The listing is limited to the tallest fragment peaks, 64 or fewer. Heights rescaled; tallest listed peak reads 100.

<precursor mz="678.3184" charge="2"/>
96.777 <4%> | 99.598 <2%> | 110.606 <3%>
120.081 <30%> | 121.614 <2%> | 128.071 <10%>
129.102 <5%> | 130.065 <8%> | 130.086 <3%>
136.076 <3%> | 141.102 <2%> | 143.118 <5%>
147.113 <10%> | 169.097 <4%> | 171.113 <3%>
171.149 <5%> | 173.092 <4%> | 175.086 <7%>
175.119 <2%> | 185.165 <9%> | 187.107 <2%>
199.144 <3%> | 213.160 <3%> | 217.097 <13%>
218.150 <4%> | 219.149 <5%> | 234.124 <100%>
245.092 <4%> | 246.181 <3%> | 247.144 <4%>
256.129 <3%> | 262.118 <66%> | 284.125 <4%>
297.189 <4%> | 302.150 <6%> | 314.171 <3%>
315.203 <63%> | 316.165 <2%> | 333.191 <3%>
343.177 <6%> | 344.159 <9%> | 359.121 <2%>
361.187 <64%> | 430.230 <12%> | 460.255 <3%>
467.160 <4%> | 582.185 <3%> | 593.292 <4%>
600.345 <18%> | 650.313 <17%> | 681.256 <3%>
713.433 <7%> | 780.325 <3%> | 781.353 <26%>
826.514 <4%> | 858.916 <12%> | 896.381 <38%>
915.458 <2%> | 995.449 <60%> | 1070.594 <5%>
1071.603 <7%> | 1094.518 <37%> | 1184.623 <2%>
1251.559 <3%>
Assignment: NFVVDMGYDPAK
Probability: 99%
Could also be: none found
Modified residues: none; Chemical formula: C61H90N14O19S; Monoisotopic mass: 1354.6227 Da; Error: -0.4 ppm; Intensity explained: 79%; Cleavages seen: 10 of 11; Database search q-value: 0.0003; Measured neutral mass: 1354.622 Da; Residues the ladder does not order: N1-F2
Fragment annotation: 120.081 imm. F, 129.102 y1-H2O, 130.086 y1-NH3, 136.076 imm. Y, 141.102 internal-PA-CO, 147.113 y1, 169.097 internal-PA, 171.149 internal-VV-CO, 199.144 internal-VV, 218.150 y2, 219.149 internal-FV-CO, 234.124 a2, 245.092 b2-NH3, 247.144 internal-FV, 262.118 b2, 284.125 internal-DPA, 297.189 y3-H2O, 314.171 internal-VVD, 315.203 y3, 333.191 a3, 343.177 b3-H2O, 344.159 b3-NH3, 361.187 b3, 430.230 y4, 460.255 b4, 467.160 internal-DMGY, 593.292 y5, 650.313 y6, 781.353 y7, 896.381 y8, 995.449 y9, 1094.518 y10

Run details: Enzyme used for proteolysis: trypsin. Peptides were fragmented with HCD and the spectra were recorded on Q Exactive.